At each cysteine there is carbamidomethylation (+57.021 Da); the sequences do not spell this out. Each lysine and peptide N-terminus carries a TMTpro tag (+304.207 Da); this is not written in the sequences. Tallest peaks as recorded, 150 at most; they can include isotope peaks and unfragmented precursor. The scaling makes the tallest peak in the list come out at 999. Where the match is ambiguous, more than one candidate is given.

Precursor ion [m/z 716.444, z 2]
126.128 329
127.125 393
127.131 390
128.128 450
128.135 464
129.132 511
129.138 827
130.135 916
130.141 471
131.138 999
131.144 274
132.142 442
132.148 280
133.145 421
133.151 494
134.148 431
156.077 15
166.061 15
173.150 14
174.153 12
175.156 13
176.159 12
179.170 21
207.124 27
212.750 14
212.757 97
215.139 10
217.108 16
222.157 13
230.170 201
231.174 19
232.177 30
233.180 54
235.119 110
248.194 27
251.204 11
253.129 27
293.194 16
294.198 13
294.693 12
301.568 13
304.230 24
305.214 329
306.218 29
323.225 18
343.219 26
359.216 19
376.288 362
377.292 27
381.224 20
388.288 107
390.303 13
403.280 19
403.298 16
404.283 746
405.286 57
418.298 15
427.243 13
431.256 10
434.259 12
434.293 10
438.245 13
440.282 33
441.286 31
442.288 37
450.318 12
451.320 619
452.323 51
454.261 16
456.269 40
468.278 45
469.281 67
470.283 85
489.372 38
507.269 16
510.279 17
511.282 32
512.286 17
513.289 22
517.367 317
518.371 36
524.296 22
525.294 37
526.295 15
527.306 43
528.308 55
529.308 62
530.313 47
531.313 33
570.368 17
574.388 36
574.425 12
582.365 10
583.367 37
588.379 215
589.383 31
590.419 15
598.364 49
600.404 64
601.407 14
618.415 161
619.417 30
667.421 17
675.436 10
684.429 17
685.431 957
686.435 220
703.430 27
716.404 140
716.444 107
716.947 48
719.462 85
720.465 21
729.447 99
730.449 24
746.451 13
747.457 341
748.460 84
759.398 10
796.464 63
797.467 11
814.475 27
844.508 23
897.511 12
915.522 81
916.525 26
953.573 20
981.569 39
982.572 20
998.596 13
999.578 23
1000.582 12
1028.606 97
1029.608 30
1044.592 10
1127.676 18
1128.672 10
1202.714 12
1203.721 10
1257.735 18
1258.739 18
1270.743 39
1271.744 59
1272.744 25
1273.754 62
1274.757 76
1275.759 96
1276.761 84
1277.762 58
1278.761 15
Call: VITEPHK
Reliability: 99%
PTMs: only the fixed ones | Chemical formula: C53[13C]14H112N12[15N]4O17 | Explained intensity: 83% | Backbone bonds with an ion: 6 of 6 | Order not fixed by the main ion series: none
Fragment ions:
reporter 131.14
y3 685.43
reporter 130.14
reporter 129.14
b1 404.28
y1 451.32
reporter 129.13
reporter 133.15
reporter 130.14
reporter 128.14
reporter 128.13
reporter 132.14
reporter 134.15
reporter 133.15
reporter 127.13
reporter 127.13
a1 376.29
b4 747.46
reporter 126.13
tag ion 305.21
b2 517.37
reporter 132.15
reporter 131.14
y3 iso1 686.44
y2 588.38
b3 618.42
int PH 235.12
prec^2 716.44
b4-H2O 729.45
y6 1028.61
a4 719.46
b4 iso1 748.46
y5 915.52
b3-H2O 600.40
y4-H2O 796.46
b1 iso1 405.29
y1 iso1 452.32
prec^2 iso1 716.95
b6 981.57
a2 489.37
b2 iso1 518.37
y2 iso1 589.38
y6 iso1 1029.61
b3 iso1 619.42
tag ion iso1 306.22
y4 814.48
a1 iso1 377.29
int PH-CO 207.12
y5 iso1 916.53
b4-H2O iso1 730.45
b5 844.51
a4 iso1 720.47
b6 iso1 982.57
a6 953.57
y2-H2O 570.37
y3-H2O 667.42
a3 590.42
b3-H2O iso1 601.41
y5-H2O 897.51
y4-H2O iso1 797.47
int IT 215.14
y1-NH3 434.29

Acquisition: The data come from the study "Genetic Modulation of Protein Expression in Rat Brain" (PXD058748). The sample material stems from Rattus norvegicus. Sample conditions: material: whole brain. The peptides result from digestion with trypsin. Instrument: Orbitrap Fusion, HCD.